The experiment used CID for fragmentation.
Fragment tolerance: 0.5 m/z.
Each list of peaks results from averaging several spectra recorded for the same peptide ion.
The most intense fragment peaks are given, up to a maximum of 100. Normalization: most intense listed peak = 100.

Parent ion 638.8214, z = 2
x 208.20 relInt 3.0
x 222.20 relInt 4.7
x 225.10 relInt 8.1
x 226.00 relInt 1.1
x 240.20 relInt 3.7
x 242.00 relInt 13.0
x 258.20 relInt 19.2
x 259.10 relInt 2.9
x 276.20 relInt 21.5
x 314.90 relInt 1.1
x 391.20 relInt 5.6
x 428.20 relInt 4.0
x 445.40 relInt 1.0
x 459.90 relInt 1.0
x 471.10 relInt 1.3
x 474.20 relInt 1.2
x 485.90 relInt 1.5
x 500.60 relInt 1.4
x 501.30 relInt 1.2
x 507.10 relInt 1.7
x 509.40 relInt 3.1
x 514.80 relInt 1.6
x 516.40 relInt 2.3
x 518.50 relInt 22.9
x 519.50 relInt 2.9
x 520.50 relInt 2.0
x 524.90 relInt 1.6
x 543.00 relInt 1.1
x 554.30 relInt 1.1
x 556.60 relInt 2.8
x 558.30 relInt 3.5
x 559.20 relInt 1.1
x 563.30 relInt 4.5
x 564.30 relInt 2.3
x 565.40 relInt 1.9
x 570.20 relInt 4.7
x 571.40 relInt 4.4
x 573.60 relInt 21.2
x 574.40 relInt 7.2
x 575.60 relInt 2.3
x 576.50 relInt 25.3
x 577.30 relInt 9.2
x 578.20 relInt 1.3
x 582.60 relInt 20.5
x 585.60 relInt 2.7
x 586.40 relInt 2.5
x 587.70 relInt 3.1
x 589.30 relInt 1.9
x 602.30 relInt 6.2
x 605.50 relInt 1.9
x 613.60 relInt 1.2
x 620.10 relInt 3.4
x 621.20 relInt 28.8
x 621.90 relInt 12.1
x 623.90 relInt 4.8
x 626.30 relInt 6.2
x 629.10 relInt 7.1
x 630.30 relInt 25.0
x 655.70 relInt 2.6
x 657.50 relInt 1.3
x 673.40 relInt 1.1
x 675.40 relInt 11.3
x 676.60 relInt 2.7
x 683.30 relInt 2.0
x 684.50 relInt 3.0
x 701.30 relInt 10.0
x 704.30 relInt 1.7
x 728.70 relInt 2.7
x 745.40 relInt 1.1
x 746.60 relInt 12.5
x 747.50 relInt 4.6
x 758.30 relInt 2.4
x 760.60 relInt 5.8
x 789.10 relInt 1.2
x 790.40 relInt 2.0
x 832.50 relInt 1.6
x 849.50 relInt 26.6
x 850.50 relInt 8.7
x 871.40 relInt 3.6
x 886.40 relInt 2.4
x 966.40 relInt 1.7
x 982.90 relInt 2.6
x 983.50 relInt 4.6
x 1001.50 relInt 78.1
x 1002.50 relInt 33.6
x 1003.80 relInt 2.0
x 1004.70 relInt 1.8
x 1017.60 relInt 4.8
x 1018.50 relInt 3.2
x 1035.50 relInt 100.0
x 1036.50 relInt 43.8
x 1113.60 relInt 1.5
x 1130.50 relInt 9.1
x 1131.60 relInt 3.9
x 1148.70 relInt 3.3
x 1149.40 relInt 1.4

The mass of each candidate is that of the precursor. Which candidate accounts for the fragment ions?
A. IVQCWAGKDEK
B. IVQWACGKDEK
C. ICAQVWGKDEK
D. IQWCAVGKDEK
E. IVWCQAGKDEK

IQWCAVGKDEK, option D.

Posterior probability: 0.99
Ions assigned: [(225.10, "b2-NH3"), (242.00, "b2"), (258.20, "y2-H2O"), (276.20, "y2"), (391.20, "y3"), (428.20, "b3"), (518.50, "y9(2+)"), (558.30, "y5-H2O"), (559.20, "y5-H2O 13C"), (576.50, "y5"), (582.60, "y10(2+)"), (602.30, "b5"), (675.40, "y6"), (676.60, "y6 13C"), (701.30, "b6"), (746.60, "y7"), (747.50, "y7 13C"), (758.30, "b7"), (849.50, "y8"), (850.50, "y8 13C"), (886.40, "b8"), (983.50, "b9-H2O"), (1001.50, "b9"), (1002.50, "b9 13C"), (1017.60, "y9-H2O"), (1035.50, "y9"), (1036.50, "y9 13C"), (1130.50, "b10"), (1131.60, "b10 13C")]